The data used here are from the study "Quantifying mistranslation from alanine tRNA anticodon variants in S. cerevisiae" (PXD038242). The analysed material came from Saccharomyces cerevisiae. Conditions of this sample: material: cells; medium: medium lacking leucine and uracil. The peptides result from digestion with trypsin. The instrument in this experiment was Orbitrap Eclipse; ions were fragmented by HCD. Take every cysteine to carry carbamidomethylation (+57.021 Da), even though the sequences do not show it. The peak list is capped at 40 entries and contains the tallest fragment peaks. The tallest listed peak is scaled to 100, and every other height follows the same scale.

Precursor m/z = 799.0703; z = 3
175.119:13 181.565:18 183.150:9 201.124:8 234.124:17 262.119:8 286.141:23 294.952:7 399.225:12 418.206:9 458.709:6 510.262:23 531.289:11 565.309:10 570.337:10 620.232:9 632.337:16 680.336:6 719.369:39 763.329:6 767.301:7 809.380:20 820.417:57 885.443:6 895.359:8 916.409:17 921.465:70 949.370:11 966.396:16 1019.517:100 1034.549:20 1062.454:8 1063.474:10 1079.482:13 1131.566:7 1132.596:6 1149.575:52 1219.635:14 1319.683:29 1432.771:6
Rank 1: VEDCIEK[Acetyl]FLSLPIEDNYIR, 0.98
Calculated mass: 2394.1777 Da
Error: +4.7 ppm
Bond coverage: 9 of 18
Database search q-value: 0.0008
From protein: Chromatin structure-remodeling complex protein RSC8 (RSC8, P43609)
Precursor neutral mass: 2394.189 Da
Order taken from the database: V1-K7, P12-I13, N16-I18
Explained peaks:
y8 1019.517
y8^2+ 510.262
y6 809.380
b7 916.409
y10 1219.635
y1 175.119
b8 1063.474
y4 565.309
a2 201.124
y5 680.336
b7^2+ 458.709
y9 1132.596